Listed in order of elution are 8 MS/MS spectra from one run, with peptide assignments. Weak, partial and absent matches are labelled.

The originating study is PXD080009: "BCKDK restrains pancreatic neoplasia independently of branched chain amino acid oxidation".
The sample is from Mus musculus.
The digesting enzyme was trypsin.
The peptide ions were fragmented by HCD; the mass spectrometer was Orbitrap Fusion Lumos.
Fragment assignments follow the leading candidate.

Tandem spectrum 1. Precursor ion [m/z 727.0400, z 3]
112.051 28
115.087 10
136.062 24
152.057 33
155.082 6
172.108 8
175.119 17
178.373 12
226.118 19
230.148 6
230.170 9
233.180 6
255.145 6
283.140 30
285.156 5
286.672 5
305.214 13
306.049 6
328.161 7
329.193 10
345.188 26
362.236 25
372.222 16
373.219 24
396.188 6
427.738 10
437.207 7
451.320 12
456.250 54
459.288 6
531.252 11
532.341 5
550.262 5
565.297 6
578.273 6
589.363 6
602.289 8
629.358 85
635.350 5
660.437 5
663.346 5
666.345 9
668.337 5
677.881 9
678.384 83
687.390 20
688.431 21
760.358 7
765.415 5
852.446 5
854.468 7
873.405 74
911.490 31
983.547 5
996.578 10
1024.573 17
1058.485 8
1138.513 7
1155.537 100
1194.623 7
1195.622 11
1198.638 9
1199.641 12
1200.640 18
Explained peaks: 175.119 -> y1, 345.188 -> y3, 531.252 -> y5, 602.289 -> y6, 760.358 -> y8, 873.405 -> y9, 437.207 -> y9(2+), 1058.485 -> y11, 1155.537 -> y12, 578.273 -> y12(2+), 362.236 -> b1, 459.288 -> b2, 629.358 -> b4, 854.468 -> b6, 911.490 -> b7, 1024.573 -> b8, 328.161 -> y3-NH3, 1138.513 -> y12-NH3, 996.578 -> a8, 155.082 -> internal GP, 226.118 -> internal PQ, 283.140 -> internal GPQ, 396.188 -> internal P[Oxidation]GPQ, 550.262 -> internal PP[Oxidation]GPQG, 305.214 -> whole tag
Interpretation: [TMTpro]-GPP[Oxidation]GPQGLPGQP[Oxidation]GTAGEP[Oxidation]GR [0.75]

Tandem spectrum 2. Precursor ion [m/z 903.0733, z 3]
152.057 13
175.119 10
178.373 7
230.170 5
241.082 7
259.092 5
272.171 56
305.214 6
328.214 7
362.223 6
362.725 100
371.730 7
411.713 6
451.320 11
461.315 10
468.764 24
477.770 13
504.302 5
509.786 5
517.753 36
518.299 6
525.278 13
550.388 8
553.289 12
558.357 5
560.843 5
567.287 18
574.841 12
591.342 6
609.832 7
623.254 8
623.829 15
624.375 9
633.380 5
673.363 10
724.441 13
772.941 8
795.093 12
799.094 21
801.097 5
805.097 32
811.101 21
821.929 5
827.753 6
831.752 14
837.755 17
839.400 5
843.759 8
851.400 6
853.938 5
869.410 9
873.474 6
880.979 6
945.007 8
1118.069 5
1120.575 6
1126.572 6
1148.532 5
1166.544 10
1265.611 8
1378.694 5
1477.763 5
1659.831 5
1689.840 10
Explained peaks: 175.119 -> y1, 272.171 -> y2, 623.254 -> y5, 461.315 -> b1, 328.214 -> b3(2+), 411.713 -> b4(2+), 517.753 -> b6(2+), 567.287 -> b7(2+), 623.829 -> b8(2+), 673.363 -> b9(2+), 525.278 -> y5-H3PO4, 869.410 -> y8-H3PO4, 724.441 -> b4-H3PO4, 362.725 -> b4-H3PO4(2+), 468.764 -> b6-H3PO4(2+), 518.299 -> b7-H3PO4(2+), 574.841 -> b8-H3PO4(2+), 624.375 -> b9-H3PO4(2+), 821.929 -> b12-H3PO4(2+), 305.214 -> whole tag
Interpretation: [TMTpro]-RPPS[Phospho]PDVIVLS[Phospho]DSEQPSS[Phospho]PR [0.90]; or [TMTpro]-RPPS[Phospho]PDVIVLS[Phospho]DSEQPS[Phospho]SPR [0.05]
The fragments leave the site open.
Mods: a TMTpro tag on the N-terminus, phosphorylation on S4, phosphorylation on S11 and phosphorylation on S18
Monoisotopic mass: 2706.2029 Da
Taxon: Mus musculus
Order taken from the database: P5-D6, L10-Q15, P16-S18

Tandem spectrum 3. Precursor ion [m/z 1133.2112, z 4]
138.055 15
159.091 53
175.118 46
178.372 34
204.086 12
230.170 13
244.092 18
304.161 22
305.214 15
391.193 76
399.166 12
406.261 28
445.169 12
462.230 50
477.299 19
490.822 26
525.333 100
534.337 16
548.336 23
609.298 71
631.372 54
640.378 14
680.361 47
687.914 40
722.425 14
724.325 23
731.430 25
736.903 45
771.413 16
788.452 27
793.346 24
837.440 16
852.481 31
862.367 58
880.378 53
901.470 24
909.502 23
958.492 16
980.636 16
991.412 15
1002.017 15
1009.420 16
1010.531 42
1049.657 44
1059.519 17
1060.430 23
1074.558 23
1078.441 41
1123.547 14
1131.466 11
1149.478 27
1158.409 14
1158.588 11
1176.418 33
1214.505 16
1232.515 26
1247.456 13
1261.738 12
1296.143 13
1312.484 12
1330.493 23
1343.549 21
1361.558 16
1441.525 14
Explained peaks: 175.118 -> y1, 304.161 -> y2, 391.193 -> y3, 462.230 -> y4, 609.298 -> y5, 724.325 -> y6, 406.261 -> b1, 477.299 -> b2, 548.336 -> b3, 980.636 -> b4, 490.822 -> b4(2+), 680.361 -> b7(2+), 736.903 -> b8(2+), 837.440 -> b10(2+), 901.470 -> b11(2+), 958.492 -> b12(2+), 1059.519 -> b14(2+), 1123.547 -> b15(2+), 793.346 -> y7-H3PO4, 880.378 -> y8-H3PO4, 1009.420 -> y9-H3PO4, 1176.418 -> y10-H3PO4, 1247.456 -> y11-H3PO4, 1049.657 -> b5-H3PO4, 525.333 -> b5-H3PO4(2+), 1261.738 -> b7-H3PO4, 631.372 -> b7-H3PO4(2+), 687.914 -> b8-H3PO4(2+), 731.430 -> b9-H3PO4(2+), 771.413 -> b9-H2O(2+), 788.452 -> b10-H3PO4(2+), 852.481 -> b11-H3PO4(2+), 909.502 -> b12-H3PO4(2+), 1010.531 -> b14-H3PO4(2+), 1074.558 -> b15-H3PO4(2+), 1296.143 -> b19-H3PO4(2+), 244.092 -> internal DQ, 445.169 -> internal EEW, 159.091 -> imm(W), 305.214 -> whole tag
Interpretation: [TMTpro]-TAAK[TMTpro]S[Phospho]PDLSNQNSDQANEEWET[Phospho]AS[Phospho]ESS[Phospho]DFASER [0.90]; or [TMTpro]-TAAK[TMTpro]S[Phospho]PDLSNQNSDQANEEWET[Phospho]AS[Phospho]ES[Phospho]SDFASER [0.05]
The fragments leave the site open.
Mods: a TMTpro tag on the N-terminus, a TMTpro tag on K4, phosphorylation on S5, phosphorylation on T22, phosphorylation on S24 and phosphorylation on S27
Monoisotopic mass: 4528.8157 Da
Taxon: Mus musculus
Order taken from the database: S5-D7, S9-N10, S13-D14, A16-S27

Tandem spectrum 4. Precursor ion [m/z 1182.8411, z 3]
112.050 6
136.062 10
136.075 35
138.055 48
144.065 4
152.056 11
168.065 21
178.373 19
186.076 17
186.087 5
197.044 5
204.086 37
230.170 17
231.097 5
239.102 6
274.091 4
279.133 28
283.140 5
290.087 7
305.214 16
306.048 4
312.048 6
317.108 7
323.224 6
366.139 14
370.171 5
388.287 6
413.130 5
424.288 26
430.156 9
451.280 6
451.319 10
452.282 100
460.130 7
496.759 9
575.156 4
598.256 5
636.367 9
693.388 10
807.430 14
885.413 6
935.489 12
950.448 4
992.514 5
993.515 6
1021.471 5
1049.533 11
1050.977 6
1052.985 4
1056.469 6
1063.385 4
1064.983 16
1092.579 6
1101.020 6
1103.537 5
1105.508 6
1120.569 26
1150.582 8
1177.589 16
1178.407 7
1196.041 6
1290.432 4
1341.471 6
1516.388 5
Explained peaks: 239.102 -> y2, 1178.407 -> y10, 1341.471 -> y11, 452.282 -> b1, 636.367 -> b3, 693.388 -> b4, 807.430 -> b5, 935.489 -> b6, 992.514 -> b7, 1049.533 -> b8, 1120.569 -> b9, 1177.589 -> b10, 1103.537 -> b9-NH3, 424.288 -> a1, 1092.579 -> a9, 186.087 -> internal GGA, 283.140 -> internal GAGP, 370.171 -> internal GPSQ, 136.075 -> imm(Y), 305.214 -> whole tag, 993.515 -> b7+i
Interpretation: [TMTpro]-FPSGNQGGAGPSQGSGGGTGGSVYTEDNDDDLYG, carrying a sodium ion in place of a proton (+21.982 Da) at an undetermined site [0.40]

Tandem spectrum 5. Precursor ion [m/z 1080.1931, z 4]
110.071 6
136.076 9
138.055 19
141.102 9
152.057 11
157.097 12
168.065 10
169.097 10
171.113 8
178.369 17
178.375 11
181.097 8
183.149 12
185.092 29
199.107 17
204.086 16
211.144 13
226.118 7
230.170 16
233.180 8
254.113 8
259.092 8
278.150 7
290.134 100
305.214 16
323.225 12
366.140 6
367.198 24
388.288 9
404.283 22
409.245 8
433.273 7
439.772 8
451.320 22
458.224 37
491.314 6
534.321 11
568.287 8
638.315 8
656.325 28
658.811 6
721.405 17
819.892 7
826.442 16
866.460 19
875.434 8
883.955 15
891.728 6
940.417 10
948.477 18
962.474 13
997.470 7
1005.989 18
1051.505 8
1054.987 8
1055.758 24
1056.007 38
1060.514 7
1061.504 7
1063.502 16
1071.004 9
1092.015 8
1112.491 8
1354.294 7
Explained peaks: 290.134 -> y3, 458.224 -> y5, 656.325 -> y7, 866.460 -> y9, 404.283 -> b1, 491.314 -> b2, 721.405 -> b4, 875.434 -> b10(2+), 997.470 -> b12(2+), 1054.987 -> b13(2+), 1112.491 -> b14(2+), 638.315 -> y7-H2O, 962.474 -> b7-H3PO4, 826.442 -> b10-H3PO4(2+), 883.955 -> b11-H3PO4(2+), 948.477 -> b12-H3PO4(2+), 1005.989 -> b13-H3PO4(2+), 1063.502 -> b14-H3PO4(2+), 1092.015 -> b15-H3PO4(2+), 141.102 -> internal AP-CO, 157.097 -> internal PS-CO, 169.097 -> internal AP, 171.113 -> internal PT-CO, 181.097 -> internal PT-H2O, 183.149 -> internal PL-CO, 185.092 -> internal PS, 199.107 -> internal PT, 211.144 -> internal PL, 259.092 -> internal EE, 367.198 -> internal PTPA, 409.245 -> internal PLPT, 136.076 -> imm(Y), 305.214 -> whole tag
Interpretation: [TMTpro]-VSTEGS[Phospho]DQEK[TMTpro]DEDDGS[Phospho]ESEEEYS[Phospho]APLPTPAPSS [0.25]; or [TMTpro]-VSTEGS[Phospho]DQEK[TMTpro]DEDDGS[Phospho]ES[Phospho]EEEYSAPLPTPAPSS [0.25]; or [TMTpro]-VSTEGS[Phospho]DQEK[TMTpro]DEDDGSES[Phospho]EEEYS[Phospho]APLPTPAPSS [0.20]; or [TMTpro]-VSTEGS[Phospho]DQEK[TMTpro]DEDDGS[Phospho]ESEEEY[Phospho]SAPLPTPAPSS [0.05]
The fragments leave the site open.

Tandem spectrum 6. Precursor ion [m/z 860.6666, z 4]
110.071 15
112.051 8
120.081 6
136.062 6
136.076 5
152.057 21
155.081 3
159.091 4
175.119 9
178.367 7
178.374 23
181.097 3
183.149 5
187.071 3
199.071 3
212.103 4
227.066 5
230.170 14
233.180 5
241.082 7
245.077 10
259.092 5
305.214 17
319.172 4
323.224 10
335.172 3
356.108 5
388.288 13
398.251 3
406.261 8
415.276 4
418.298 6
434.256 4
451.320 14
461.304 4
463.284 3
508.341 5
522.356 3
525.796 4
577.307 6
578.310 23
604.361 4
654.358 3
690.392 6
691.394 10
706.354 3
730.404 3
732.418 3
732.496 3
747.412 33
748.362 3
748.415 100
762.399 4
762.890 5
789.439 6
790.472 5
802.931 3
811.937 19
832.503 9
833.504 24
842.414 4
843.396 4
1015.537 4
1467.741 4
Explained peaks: 451.320 -> y1, 522.356 -> y2, 732.496 -> y4, 415.276 -> y5(2+), 418.298 -> b1, 604.361 -> b3, 732.418 -> b4, 789.439 -> b5, 1015.537 -> b7, 305.214 -> whole tag
Interpretation: [TMTpro]-LGEQGPEPGPTPPQT[Phospho]PT[Phospho]PPST[Phospho]PPLAK[TMTpro] [0.15]; or [TMTpro]-LGEQGPEPGPT[Phospho]PPQTPT[Phospho]PPST[Phospho]PPLAK[TMTpro] [0.15]; or [TMTpro]-LGEQGPEPGPT[Phospho]PPQT[Phospho]PTPPST[Phospho]PPLAK[TMTpro] [0.10]; or [TMTpro]-LGEQGPEPGPT[Phospho]PPQT[Phospho]PT[Phospho]PPSTPPLAK[TMTpro] [0.10]
The fragments leave the site open.

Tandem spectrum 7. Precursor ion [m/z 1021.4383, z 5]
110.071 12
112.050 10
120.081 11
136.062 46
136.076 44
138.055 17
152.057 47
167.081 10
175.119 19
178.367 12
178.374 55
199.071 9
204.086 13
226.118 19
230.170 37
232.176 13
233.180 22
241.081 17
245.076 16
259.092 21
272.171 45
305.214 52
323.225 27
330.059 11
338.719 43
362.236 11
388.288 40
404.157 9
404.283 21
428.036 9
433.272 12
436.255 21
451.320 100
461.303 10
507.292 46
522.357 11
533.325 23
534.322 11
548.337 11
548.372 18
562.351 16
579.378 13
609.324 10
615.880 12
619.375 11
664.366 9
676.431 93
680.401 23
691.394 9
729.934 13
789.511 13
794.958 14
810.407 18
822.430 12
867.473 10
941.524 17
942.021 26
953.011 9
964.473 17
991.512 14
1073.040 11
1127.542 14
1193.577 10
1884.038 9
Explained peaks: 451.320 -> y1, 579.378 -> y2, 676.431 -> y3, 338.719 -> y3(2+), 789.511 -> y4, 436.255 -> b1, 507.292 -> b2, 615.880 -> b6(2+), 680.401 -> b7(2+), 729.934 -> b8(2+), 562.351 -> y2-NH3, 1073.040 -> b14-H3PO4(2+), 305.214 -> whole tag
Interpretation: [TMTpro]-MAPPPK[TMTpro]EVEEDS[Phospho]EDEEM[Oxidation]SEDEDDS[Phospho]S[Phospho]GEEEVVIPQK[TMTpro] [0.25]; or [TMTpro]-MAPPPK[TMTpro]EVEEDS[Phospho]EDEEM[Oxidation]S[Phospho]EDEDDS[Phospho]SGEEEVVIPQK[TMTpro] [0.25]; or [TMTpro]-MAPPPK[TMTpro]EVEEDS[Phospho]EDEEM[Oxidation]S[Phospho]EDEDDSS[Phospho]GEEEVVIPQK[TMTpro] [0.25]; or [TMTpro]-MAPPPK[TMTpro]EVEEDSEDEEM[Oxidation]S[Phospho]EDEDDS[Phospho]S[Phospho]GEEEVVIPQK[TMTpro] [0.05]
The fragments leave the site open.
Taxon: Mus musculus

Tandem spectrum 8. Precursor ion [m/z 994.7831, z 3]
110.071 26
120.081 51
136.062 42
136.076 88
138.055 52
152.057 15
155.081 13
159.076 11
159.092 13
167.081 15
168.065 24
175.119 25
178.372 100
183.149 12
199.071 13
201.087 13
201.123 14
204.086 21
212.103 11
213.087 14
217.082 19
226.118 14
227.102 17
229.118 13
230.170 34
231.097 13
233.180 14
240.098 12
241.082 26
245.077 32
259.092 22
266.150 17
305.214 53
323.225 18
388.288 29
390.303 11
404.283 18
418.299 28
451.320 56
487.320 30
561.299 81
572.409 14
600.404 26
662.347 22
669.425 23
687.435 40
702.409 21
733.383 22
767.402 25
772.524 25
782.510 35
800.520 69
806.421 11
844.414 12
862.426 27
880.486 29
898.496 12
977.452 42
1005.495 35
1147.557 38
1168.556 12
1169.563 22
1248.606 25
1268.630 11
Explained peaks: 175.119 -> y1, 561.299 -> y5, 662.347 -> y6, 733.383 -> y7, 862.426 -> y8, 977.452 -> y9, 1147.557 -> y11, 1248.606 -> y12, 418.299 -> b1, 898.496 -> b5, 844.414 -> y8-H2O, 487.320 -> b2-H3PO4, 600.404 -> b3-H3PO4, 687.435 -> b4-H3PO4, 767.402 -> b4-H2O, 800.520 -> b5-H3PO4, 880.486 -> b5-H2O, 390.303 -> a1, 136.076 -> imm(Y), 305.214 -> whole tag
Interpretation: [TMTpro]-LS[Phospho]ISLPS[Phospho]YES[Phospho]LTGLDEATPTSTR [0.60]; or [TMTpro]-LS[Phospho]ISLPSY[Phospho]ES[Phospho]LTGLDEATPTSTR [0.20]; or [TMTpro]-LS[Phospho]ISLPS[Phospho]Y[Phospho]ESLTGLDEATPTSTR [0.15]
The fragments leave the site open.
Taxon: Mus musculus